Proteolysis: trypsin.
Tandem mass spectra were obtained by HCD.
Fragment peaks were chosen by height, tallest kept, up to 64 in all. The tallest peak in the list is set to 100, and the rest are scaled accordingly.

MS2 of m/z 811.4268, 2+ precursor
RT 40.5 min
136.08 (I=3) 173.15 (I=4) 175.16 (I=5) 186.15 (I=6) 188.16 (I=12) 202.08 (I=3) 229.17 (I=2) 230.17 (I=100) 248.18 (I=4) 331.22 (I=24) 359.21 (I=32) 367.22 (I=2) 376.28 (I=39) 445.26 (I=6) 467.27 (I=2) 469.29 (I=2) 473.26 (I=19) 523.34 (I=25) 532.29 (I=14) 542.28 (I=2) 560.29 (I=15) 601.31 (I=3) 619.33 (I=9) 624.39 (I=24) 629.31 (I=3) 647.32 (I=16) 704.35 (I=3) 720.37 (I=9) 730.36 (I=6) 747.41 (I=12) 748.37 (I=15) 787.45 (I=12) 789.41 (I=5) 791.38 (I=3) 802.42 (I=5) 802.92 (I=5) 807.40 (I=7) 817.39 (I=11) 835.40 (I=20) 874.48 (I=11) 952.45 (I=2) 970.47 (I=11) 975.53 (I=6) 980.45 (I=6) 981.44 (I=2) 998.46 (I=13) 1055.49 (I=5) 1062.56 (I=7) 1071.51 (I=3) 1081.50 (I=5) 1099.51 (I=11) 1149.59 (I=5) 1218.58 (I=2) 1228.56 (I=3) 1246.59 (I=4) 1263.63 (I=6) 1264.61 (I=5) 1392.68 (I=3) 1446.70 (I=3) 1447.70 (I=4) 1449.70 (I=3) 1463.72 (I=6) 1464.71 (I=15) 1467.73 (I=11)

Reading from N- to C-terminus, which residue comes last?
Lysine, K.

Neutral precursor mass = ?
The value is 1620.839 Da, the product of (m/z − 1.00728) and 2.

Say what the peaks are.
136.08 Imm-Y | 202.08 internal-NS | 230.17 intact tag | 331.22 a1 | 359.21 b1 | 376.28 y1 | 445.26 a2 | 473.26 b2 | 523.34 y2 | 532.29 a3 | 542.28 b3-H2O | 560.29 b3 | 619.33 a4 | 624.39 y3 | 629.31 b4-H2O | 647.32 b4 | 720.37 a5 | 730.36 b5-H2O | 748.37 b5 | 787.45 y4 | 802.42 p-H2O^2 | 802.92 p-NH3^2 | 807.40 a6 | 817.39 b6-H2O | 835.40 b6 | 874.48 y5 | 970.47 a7 | 975.53 y6 | 980.45 b7-H2O | 981.44 b7-NH3 | 998.46 b7 | 1062.56 y7 | 1071.51 a8 | 1081.50 b8-H2O | 1099.51 b8 | 1149.59 y8 | 1228.56 b9-H2O | 1263.63 y9

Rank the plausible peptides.
(+229.16)-ENSSTSYTFK(+229.16)
P(correct): 99%